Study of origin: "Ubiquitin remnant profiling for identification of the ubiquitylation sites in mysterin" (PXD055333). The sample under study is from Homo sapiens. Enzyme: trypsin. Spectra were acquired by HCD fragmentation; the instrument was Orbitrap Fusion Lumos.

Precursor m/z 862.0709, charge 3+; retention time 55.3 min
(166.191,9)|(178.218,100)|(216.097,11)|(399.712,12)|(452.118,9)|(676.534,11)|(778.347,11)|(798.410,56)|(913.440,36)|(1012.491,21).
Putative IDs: {"TNTPK[GG]AISEEEEEVDPNTQNPK": "60%"}
Precursor neutral mass: 2583.191 Da
Annotated peaks:
ion	m/z
b2+	216.10
y7++	399.71
b13-NH3++	778.35
y7+	798.41
y8+	913.44
y9+	1012.49